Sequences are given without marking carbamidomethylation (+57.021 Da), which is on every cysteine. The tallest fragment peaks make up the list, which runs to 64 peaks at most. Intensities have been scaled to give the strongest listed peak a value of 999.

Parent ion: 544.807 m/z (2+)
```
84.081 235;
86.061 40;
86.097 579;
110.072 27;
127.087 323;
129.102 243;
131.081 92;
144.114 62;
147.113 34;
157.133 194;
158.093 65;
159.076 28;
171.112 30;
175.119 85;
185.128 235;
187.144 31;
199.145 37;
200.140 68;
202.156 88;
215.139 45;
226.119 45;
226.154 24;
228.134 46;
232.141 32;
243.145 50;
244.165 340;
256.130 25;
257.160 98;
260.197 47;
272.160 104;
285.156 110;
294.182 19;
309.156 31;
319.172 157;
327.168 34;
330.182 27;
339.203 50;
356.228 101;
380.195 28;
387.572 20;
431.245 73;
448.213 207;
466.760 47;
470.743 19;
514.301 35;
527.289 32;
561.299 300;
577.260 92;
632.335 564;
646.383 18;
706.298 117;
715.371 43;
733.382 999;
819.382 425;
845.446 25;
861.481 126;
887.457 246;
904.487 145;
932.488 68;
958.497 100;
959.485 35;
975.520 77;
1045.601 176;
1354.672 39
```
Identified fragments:
y_1	175.119
y_2	232.141
y_3	319.172
y_4	448.213
y_5	561.299
y_6	632.335
y_7	733.382
y_8	904.487
y_9	975.520
b_2	185.128
b_3	356.228
y_1-NH3	158.093
y_7-H2O	715.371
y_8-NH3	887.457
y_9-NH3	958.497
b_3-NH3	339.203
a_2	157.133
int AK[+43.0058]	243.145
Imm-L/I	86.097
Peptide call: IAK[+43.0058]TALESGR
Match probability: 90%
Mods: carbamylation on K3
Formula: C45H81N15O16
Protein match: Aspartate ammonia-lyase (aspA, Q9HTD7)
Position in protein: 429-438
Precursor neutral mass: 1087.599 Da
Stretches of unproven order: none

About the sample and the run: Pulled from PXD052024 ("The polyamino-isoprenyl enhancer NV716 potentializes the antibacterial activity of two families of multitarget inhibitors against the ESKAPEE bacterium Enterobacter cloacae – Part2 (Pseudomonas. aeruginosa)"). Sample from Pseudomonas aeruginosa BWHPSA046. Digested with trypsin. Data acquired on Q Exactive Plus. Fragment m/z values are singly charged equivalents where a charge could be assigned, and as recorded otherwise.